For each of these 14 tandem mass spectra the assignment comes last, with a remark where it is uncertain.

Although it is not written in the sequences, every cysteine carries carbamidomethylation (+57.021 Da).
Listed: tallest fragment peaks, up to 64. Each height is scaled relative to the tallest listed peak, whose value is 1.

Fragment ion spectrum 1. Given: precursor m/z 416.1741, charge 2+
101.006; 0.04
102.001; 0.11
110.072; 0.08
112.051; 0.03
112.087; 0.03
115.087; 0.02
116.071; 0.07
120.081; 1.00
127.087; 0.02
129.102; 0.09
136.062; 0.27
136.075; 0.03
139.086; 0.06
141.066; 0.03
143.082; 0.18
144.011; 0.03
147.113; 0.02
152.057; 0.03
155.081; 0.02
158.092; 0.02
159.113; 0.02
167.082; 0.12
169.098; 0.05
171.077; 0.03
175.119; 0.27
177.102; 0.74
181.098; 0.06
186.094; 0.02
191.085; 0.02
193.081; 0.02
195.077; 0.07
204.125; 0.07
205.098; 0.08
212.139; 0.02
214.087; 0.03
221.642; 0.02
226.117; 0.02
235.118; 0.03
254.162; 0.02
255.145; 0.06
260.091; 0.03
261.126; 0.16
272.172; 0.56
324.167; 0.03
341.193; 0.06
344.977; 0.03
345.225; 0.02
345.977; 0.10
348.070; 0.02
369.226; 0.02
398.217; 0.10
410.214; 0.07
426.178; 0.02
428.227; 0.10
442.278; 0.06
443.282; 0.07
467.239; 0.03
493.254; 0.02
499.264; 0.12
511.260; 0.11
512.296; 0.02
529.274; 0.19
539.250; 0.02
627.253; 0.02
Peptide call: GFTSS(+79.97)PR (prob. 75%)
Ions assigned:
* 112.087 = immonium R-NH3
* 120.081 = immonium F
* 158.092 = y1-NH3
* 175.119 = y1
* 177.102 = a2
* 205.098 = b2
* 254.162 = y2-H2O
* 255.145 = y2-NH3
* 272.172 = y2
* 341.193 = y3-H3PO4
* 428.227 = y4-H3PO4
* 529.274 = y5-H3PO4
* 627.253 = y5

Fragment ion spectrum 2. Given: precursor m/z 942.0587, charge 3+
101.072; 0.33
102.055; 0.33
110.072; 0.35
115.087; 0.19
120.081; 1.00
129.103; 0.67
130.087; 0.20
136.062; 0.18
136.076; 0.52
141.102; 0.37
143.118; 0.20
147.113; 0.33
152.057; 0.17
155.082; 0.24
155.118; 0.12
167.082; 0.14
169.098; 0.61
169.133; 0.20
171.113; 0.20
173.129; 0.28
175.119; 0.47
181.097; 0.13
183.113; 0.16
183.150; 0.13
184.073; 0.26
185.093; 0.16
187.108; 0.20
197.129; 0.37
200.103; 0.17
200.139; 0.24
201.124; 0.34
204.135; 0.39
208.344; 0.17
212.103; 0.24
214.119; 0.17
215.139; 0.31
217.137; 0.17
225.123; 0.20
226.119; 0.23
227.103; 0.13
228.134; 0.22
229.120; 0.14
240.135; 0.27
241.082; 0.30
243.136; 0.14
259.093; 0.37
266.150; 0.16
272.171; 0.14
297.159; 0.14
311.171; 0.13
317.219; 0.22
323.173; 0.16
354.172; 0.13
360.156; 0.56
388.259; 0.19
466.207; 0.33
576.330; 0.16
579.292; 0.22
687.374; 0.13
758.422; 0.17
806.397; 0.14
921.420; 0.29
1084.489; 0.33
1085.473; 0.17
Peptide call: ELEEEES(+79.97)EPFDVNLYDDDSTALGK (prob. 85%)
Ions assigned:
* 102.055 = a1
* 120.081 = immonium F
* 129.103 = y1-H2O
* 130.087 = y1-NH3
* 136.076 = immonium Y
* 147.113 = y1
* 187.108 = y2-NH3
* 204.135 = y2
* 215.139 = a2
* 225.123 = b2-H2O
* 243.136 = b2
* 317.219 = y3
* 354.172 = b3-H2O
* 360.156 = PFD internal
* 388.259 = y4
* 576.330 = y6
* 806.397 = y8
* 921.420 = y9
* 1084.489 = y10

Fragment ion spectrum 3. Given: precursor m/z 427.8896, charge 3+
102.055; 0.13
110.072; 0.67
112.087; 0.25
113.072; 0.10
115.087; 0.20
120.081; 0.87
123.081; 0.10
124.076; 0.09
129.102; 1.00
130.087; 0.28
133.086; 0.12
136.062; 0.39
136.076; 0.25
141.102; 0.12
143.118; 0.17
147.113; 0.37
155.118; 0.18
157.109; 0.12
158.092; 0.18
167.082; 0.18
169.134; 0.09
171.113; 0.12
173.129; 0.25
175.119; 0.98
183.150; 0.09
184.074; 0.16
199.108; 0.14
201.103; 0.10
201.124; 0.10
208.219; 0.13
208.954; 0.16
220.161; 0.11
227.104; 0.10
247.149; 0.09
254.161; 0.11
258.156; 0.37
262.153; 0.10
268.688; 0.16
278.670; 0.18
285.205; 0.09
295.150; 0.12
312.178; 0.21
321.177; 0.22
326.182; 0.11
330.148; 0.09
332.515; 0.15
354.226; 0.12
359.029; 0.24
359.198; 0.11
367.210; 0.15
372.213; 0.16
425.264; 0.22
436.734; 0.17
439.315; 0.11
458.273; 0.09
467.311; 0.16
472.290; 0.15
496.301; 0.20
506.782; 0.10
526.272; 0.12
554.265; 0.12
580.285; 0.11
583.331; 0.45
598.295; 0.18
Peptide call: no reliable match

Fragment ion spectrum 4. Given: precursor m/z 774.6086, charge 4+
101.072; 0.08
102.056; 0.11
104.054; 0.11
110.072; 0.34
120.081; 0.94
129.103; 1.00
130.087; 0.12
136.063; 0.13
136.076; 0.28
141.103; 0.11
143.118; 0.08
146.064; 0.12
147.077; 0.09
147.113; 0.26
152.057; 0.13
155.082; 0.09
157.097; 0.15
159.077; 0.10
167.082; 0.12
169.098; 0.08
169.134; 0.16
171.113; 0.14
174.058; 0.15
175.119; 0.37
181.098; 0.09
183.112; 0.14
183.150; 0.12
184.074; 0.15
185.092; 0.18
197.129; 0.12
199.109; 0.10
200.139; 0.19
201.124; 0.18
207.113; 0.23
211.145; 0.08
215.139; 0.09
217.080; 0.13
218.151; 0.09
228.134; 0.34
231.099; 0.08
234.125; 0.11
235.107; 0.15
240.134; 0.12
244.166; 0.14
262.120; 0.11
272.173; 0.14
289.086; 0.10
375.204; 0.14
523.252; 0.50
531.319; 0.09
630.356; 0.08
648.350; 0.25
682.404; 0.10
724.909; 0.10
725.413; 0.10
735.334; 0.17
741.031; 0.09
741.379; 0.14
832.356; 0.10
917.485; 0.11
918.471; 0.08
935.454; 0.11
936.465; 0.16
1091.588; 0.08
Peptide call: TDS(+79.97)AFLRPVLMSSASFSEGDPTAPTFQR (prob. 40%); else TDSAFLRPVLMS(+79.97)SASFSEGDPTAPTFQR (prob. 5%)
The site of the modification is ambiguous.
Ions assigned, taking the likeliest candidate:
* 101.072 = immonium Q
* 102.056 = immonium E
* 104.054 = immonium M
* 120.081 = immonium F
* 175.119 = y1
* 217.080 = b2
* 648.350 = y5
* 917.485 = y8

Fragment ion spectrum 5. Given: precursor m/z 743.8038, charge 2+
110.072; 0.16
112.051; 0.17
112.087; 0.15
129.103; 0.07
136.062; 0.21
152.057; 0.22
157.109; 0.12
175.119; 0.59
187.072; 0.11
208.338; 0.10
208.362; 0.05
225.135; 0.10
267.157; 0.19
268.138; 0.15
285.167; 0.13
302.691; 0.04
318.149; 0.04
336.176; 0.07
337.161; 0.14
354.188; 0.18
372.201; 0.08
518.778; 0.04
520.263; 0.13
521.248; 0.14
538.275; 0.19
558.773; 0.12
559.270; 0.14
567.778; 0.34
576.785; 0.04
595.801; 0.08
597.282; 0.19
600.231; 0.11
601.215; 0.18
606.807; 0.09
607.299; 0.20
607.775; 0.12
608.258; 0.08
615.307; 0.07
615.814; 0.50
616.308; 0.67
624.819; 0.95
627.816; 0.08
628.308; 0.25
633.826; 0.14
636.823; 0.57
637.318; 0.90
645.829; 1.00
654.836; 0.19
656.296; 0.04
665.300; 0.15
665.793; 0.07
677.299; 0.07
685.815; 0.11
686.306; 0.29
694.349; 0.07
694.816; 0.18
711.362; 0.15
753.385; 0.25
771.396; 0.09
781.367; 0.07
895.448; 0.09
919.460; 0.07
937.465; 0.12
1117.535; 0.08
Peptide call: QRS(+79.97)PS(+79.97)PPRMDR (prob. 90%)
Ions assigned:
* 112.087 = immonium R-NH3
* 157.109 = y1-H2O
* 175.119 = y1
* 267.157 = b2-H2O
* 268.138 = b2-NH3
* 285.167 = b2
* 354.188 = b3-H3PO4
* 559.270 = y4-H2O
* 694.816 = p-H3PO4^2
* 753.385 = y6-H2O
* 771.396 = y6
* 937.465 = y8-H3PO4

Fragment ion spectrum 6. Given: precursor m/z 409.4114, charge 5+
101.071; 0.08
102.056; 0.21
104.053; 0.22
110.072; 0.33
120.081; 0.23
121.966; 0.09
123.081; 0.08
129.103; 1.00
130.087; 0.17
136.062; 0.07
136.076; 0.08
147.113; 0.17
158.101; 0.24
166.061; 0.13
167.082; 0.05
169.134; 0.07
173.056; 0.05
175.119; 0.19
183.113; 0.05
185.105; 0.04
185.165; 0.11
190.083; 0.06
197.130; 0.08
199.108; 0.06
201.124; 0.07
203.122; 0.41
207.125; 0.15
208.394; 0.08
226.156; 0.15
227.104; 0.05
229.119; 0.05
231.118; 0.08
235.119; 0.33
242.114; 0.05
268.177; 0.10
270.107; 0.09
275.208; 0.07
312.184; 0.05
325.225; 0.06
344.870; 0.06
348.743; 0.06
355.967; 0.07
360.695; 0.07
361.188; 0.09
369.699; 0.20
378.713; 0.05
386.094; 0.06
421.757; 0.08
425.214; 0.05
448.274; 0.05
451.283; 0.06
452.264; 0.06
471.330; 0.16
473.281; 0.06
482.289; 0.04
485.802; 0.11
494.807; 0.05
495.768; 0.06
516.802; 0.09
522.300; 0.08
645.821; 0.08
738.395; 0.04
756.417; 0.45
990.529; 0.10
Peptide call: KRPSPGDEPESS(+79.97)PKPVKK (prob. 55%); else KRPSPGDEPES(+79.97)SPKPVKK (prob. 20%); else KRPS(+79.97)PGDEPESSPKPVKK (prob. 10%)
The site of the modification is ambiguous.
Ions assigned, taking the likeliest candidate:
* 102.056 = immonium E
* 129.103 = y1-H2O
* 130.087 = y1-NH3
* 147.113 = y1
* 268.177 = b2-NH3
* 275.208 = y2
* 312.184 = b6^2
* 348.743 = y6^2
* 360.695 = b7-H2O^2
* 361.188 = b7-NH3^2
* 369.699 = b7^2
* 425.214 = b8-H2O^2
* 451.283 = b4-H2O
* 452.264 = b4-NH3
* 471.330 = y4
* 738.395 = b7

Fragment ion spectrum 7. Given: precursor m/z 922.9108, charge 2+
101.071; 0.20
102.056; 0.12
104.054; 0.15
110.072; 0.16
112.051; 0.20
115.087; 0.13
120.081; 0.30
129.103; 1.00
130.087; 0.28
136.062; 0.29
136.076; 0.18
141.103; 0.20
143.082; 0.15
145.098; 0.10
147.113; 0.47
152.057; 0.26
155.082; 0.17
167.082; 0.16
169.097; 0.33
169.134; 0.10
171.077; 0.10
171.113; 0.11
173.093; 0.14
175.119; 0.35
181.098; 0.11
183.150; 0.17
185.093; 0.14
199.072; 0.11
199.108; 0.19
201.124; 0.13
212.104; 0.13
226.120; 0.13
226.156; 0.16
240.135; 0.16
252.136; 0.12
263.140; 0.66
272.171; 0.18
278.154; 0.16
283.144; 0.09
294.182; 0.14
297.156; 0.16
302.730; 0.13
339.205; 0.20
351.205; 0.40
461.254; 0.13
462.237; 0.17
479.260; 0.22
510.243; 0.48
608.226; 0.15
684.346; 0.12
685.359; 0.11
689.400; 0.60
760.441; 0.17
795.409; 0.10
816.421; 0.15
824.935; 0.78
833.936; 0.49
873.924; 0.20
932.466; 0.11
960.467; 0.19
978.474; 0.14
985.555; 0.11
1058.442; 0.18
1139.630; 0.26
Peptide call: SQS(+79.97)RS(+79.97)PGPGAAPLQGFK (prob. 50%); else S(+79.97)QSRS(+79.97)PGPGAAPLQGFK (prob. 40%); else S(+79.97)QS(+79.97)RSPGPGAAPLQGFK (prob. 5%)
The site of the modification is ambiguous.
Ions assigned, taking the likeliest candidate:
* 101.071 = immonium Q
* 120.081 = immonium F
* 129.103 = y1-H2O
* 130.087 = y1-NH3
* 147.113 = y1
* 199.072 = b2-NH3
* 212.104 = GPG internal
* 226.120 = PGA internal
* 240.135 = AAP internal
* 252.136 = PGP internal
* 283.144 = GPGA internal
* 294.182 = y2
* 297.156 = PGAA internal
* 339.205 = PLQ internal
* 351.205 = y3
* 461.254 = y4-H2O
* 462.237 = y4-NH3
* 479.260 = y4
* 608.226 = b5-H3PO4
* 689.400 = y6
* 760.441 = y7
* 873.924 = p-H3PO4^2
* 985.555 = y10
* 1058.442 = b11-H3PO4
* 1139.630 = y12

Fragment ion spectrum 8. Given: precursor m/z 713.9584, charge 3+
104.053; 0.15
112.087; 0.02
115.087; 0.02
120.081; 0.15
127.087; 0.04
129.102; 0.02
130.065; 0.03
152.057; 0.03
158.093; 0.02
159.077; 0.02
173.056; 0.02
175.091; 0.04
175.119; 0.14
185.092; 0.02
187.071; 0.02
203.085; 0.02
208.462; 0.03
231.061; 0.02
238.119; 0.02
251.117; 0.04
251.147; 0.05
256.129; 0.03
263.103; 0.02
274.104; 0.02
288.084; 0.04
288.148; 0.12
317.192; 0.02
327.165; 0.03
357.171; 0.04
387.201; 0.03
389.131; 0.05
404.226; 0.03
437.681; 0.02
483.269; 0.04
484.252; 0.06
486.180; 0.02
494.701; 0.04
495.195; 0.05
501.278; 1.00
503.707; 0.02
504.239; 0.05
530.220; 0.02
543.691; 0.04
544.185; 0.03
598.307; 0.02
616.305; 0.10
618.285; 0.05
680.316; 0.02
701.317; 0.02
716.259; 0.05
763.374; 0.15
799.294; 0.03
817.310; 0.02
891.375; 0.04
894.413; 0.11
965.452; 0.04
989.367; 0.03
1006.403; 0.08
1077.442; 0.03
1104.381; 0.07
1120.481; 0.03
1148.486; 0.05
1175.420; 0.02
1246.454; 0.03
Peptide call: RMS(+79.97)FNTGDDAAMFDPSAAR (prob. 99%)
Ions assigned:
* 104.053 = immonium M
* 112.087 = immonium R-NH3
* 120.081 = immonium F
* 158.093 = y1-NH3
* 159.077 = TG internal
* 173.056 = GD internal
* 175.091 = AM-CO internal
* 175.119 = y1
* 185.092 = PS internal
* 187.071 = DA internal
* 203.085 = AM internal
* 231.061 = DD internal
* 238.119 = PSA-H2O internal
* 256.129 = PSA internal
* 263.103 = FD internal
* 274.104 = TGD internal
* 288.084 = GDD internal
* 288.148 = b2
* 317.192 = y3
* 327.165 = PSAA internal
* 357.171 = b3-H3PO4
* 387.201 = y4-NH3
* 389.131 = TGDD internal
* 404.226 = y4
* 483.269 = y5-H2O
* 484.252 = y5-NH3
* 486.180 = b8-H2O^2
* 501.278 = y5
* 503.707 = b9-H3PO4^2
* 504.239 = b4-H3PO4
* 543.691 = b9-H2O^2
* 544.185 = b9-NH3^2
* 616.305 = y6
* 618.285 = b5-H3PO4
* 716.259 = b5
* 763.374 = y7
* 799.294 = b6-H2O
* 817.310 = b6
* 891.375 = b8-H3PO4
* 894.413 = y8
* 965.452 = y9
* 1006.403 = b9-H3PO4
* 1077.442 = b10-H3PO4
* 1104.381 = b9
* 1148.486 = b11-H3PO4
* 1175.420 = b10
* 1246.454 = b11

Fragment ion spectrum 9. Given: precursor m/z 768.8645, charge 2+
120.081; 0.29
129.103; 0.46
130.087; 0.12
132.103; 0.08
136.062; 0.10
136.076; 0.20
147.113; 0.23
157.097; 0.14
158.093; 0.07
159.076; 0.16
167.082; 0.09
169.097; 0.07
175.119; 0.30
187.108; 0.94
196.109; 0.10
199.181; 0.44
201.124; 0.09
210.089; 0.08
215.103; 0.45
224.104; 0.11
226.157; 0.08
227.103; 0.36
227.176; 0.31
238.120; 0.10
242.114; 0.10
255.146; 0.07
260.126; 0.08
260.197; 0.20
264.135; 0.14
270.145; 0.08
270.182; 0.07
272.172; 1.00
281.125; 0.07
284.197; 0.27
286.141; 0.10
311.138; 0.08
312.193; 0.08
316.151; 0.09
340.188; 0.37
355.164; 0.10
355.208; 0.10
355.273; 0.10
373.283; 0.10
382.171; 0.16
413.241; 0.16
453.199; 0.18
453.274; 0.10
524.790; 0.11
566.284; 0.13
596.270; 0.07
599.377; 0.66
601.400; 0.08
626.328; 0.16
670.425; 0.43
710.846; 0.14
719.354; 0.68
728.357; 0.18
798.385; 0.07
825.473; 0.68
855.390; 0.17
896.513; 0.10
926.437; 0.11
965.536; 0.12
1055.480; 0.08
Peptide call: DVTGTS(+79.97)APEPEILK (prob. 60%); else DVTGT(+79.97)SAPEPEILK (prob. 35%)
The site of the modification is ambiguous.
Ions assigned, taking the likeliest candidate:
* 129.103 = y1-H2O
* 130.087 = y1-NH3
* 147.113 = y1
* 187.108 = a2
* 215.103 = b2
* 242.114 = TGT-H2O internal
* 260.126 = TGT internal
* 260.197 = y2
* 316.151 = b3
* 340.188 = PEI internal
* 355.164 = b4-H2O
* 355.273 = y3-H2O
* 373.283 = y3
* 413.241 = y7^2
* 453.199 = PEPE internal
* 453.274 = PEIL internal
* 566.284 = PEPEI internal
* 599.377 = y5
* 825.473 = y7
* 896.513 = y8
* 965.536 = y9-H3PO4

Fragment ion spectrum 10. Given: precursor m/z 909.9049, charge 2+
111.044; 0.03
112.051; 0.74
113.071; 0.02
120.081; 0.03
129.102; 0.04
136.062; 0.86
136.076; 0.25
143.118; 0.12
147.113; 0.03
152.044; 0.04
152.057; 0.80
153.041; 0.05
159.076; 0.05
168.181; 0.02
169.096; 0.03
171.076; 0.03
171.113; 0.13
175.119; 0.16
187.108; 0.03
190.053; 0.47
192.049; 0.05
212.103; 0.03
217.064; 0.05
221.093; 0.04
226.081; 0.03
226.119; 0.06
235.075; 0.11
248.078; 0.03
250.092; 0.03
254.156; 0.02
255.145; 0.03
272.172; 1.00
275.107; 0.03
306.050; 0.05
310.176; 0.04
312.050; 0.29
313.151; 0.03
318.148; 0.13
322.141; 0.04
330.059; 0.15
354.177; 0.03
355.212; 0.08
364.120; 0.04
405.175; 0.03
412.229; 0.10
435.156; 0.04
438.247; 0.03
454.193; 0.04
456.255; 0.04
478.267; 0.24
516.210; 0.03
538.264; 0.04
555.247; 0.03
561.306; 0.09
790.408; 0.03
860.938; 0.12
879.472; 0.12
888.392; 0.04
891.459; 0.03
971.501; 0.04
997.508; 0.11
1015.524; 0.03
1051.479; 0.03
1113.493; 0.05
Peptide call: AVM(+15.99)SEATPQGATT(+79.97)PAYK (prob. 95%)
Ions assigned:
* 129.102 = y1-H2O
* 136.076 = immonium Y
* 143.118 = a2
* 147.113 = y1
* 171.113 = b2
* 310.176 = y2
* 318.148 = b3
* 478.267 = y4
* 516.210 = b5-H2O
* 561.306 = y5-H3PO4
* 790.408 = y8-H3PO4
* 888.392 = y8
* 1015.524 = y10-H3PO4
* 1113.493 = y10

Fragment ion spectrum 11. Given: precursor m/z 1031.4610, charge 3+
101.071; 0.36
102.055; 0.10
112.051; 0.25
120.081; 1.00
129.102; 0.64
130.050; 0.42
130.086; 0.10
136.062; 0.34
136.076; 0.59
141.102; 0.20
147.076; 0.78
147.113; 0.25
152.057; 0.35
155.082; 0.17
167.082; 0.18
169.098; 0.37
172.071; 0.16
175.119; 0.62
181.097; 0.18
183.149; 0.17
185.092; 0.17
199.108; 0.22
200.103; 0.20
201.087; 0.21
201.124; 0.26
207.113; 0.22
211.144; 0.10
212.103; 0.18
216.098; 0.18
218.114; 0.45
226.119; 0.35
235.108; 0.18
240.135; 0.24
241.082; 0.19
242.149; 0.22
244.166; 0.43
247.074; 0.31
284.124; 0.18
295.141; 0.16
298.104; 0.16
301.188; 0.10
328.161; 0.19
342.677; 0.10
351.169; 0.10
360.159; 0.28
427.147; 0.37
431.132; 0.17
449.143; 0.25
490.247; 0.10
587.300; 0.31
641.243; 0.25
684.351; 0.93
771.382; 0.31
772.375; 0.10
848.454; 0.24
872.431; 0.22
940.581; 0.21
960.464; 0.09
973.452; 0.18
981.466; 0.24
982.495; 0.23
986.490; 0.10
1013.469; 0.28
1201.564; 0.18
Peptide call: KKSISDLSEDSYAQSAT(+79.97)TNNTSPPPSMR (prob. 20%); else KKSISDLSEDSYAQS(+79.97)ATTNNTSPPPSMR (prob. 20%); else KKSISDLSEDSY(+79.97)AQSATTNNTSPPPSMR (prob. 15%); else KKSIS(+79.97)DLSEDSYAQSATTNNTSPPPSMR (prob. 10%)
The site of the modification is ambiguous.
Ions assigned, taking the likeliest candidate:
* 101.071 = immonium Q
* 102.055 = immonium E
* 129.102 = b2^2
* 136.076 = immonium Y
* 175.119 = y1
* 342.677 = y6^2
* 490.247 = y4
* 587.300 = y5
* 684.351 = y6
* 771.382 = y7
* 872.431 = y8
* 1201.564 = y11

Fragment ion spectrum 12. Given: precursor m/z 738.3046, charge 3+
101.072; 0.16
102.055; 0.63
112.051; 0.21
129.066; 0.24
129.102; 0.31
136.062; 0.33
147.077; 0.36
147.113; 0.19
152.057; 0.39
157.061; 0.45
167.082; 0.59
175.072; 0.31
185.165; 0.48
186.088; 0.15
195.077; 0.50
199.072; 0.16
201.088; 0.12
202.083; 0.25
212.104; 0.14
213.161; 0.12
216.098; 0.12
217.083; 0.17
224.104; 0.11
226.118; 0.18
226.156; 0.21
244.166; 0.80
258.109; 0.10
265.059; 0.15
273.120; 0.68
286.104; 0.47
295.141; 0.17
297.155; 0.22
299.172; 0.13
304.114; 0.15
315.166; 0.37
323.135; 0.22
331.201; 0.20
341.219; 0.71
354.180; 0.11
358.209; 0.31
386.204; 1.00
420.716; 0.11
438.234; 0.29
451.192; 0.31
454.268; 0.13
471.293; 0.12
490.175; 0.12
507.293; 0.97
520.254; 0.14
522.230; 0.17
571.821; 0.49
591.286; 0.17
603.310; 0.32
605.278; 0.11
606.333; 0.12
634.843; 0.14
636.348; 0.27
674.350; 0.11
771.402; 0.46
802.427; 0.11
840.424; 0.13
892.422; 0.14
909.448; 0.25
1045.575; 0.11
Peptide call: SSEADNTTS(+79.97)PPIGRDPS(+79.97)PPK (prob. 65%); else SSEADNTT(+79.97)SPPIGRDPS(+79.97)PPK (prob. 15%); else SSEADNT(+79.97)TSPPIGRDPS(+79.97)PPK (prob. 10%)
The site of the modification is ambiguous.
Ions assigned, taking the likeliest candidate:
* 102.055 = immonium E
* 129.102 = y1-H2O
* 147.077 = a2
* 147.113 = y1
* 157.061 = b2-H2O
* 175.072 = b2
* 226.156 = y2-H2O
* 244.166 = y2
* 286.104 = b3-H2O
* 304.114 = b3
* 341.219 = y3
* 490.175 = b5
* 507.293 = y5-H3PO4
* 571.821 = y11-H3PO4^2
* 636.348 = PPIGRD internal
* 1045.575 = y10-H3PO4

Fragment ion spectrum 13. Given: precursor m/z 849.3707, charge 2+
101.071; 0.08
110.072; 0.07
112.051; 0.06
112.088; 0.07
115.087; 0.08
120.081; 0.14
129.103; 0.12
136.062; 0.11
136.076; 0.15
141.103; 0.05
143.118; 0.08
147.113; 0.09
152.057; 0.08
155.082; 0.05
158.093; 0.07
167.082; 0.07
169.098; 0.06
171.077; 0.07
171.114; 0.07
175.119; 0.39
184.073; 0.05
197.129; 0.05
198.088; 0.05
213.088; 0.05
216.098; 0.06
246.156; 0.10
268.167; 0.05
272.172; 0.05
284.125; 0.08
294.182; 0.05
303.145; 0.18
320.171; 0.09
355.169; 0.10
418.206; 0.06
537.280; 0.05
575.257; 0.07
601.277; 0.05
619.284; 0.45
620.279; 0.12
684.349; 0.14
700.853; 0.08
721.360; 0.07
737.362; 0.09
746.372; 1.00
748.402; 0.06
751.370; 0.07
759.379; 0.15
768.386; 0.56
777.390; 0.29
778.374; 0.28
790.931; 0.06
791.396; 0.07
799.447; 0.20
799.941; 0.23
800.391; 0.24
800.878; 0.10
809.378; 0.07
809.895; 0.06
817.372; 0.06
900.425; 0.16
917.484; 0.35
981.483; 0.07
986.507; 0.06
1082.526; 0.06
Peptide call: YRETS(+79.97)PVSFGM(+15.99)TAR (prob. 80%); else YRET(+79.97)SPVSFGM(+15.99)TAR (prob. 5%)
The site of the modification is ambiguous.
Ions assigned, taking the likeliest candidate:
* 112.088 = immonium R-NH3
* 120.081 = immonium F
* 136.076 = immonium Y
* 158.093 = y1-NH3
* 175.119 = y1
* 246.156 = y2
* 303.145 = b2-NH3
* 320.171 = b2
* 619.284 = b5-H3PO4
* 721.360 = y7-CH4SO
* 800.391 = p-H3PO4^2
* 817.372 = p-CH4SO^2
* 917.484 = y9-CH4SO
* 981.483 = y9

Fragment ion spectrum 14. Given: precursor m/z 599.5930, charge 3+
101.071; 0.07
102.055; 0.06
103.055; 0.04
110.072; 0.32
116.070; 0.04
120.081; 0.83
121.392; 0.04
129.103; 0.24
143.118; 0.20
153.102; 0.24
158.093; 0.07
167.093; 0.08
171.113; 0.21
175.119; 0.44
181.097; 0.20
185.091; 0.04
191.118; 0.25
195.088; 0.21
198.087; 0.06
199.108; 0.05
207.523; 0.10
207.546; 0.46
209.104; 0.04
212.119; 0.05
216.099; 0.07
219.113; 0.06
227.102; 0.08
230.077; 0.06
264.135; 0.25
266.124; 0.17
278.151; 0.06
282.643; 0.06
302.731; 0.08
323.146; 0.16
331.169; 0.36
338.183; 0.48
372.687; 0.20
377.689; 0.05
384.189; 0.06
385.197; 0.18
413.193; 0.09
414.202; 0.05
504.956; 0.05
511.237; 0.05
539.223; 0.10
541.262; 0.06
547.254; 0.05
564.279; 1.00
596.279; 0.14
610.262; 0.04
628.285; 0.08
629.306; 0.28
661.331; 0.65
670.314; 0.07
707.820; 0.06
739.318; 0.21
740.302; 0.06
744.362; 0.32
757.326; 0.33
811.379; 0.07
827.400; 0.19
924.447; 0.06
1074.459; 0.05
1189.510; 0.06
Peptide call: FAGHQSEPTT(+79.97)PPEYR (prob. 98%)
Ions assigned:
* 101.071 = immonium Q
* 102.055 = immonium E
* 110.072 = immonium H
* 120.081 = immonium F
* 158.093 = y1-NH3
* 167.093 = GH-CO internal
* 171.113 = PT-CO internal
* 175.119 = y1
* 181.097 = PT-H2O internal
* 191.118 = a2
* 195.088 = GH internal
* 198.087 = QS-H2O internal
* 199.108 = PT internal
* 216.099 = QS internal
* 219.113 = b2
* 227.102 = EP internal
* 266.124 = HQ internal
* 282.643 = y4^2
* 323.146 = GHQ internal
* 331.169 = y5^2
* 338.183 = y2
* 372.687 = y6-H3PO4^2
* 385.197 = a4
* 413.193 = b4
* 547.254 = y4-NH3
* 564.279 = y4
* 628.285 = b6
* 661.331 = y5
* 739.318 = b7-H2O
* 740.302 = b7-NH3
* 744.362 = y6-H3PO4
* 757.326 = b7

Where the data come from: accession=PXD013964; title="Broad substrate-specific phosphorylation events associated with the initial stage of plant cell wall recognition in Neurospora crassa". Species of origin: Neurospora crassa. The digesting enzyme was trypsin. Measurements were performed with Q Exactive as the instrument.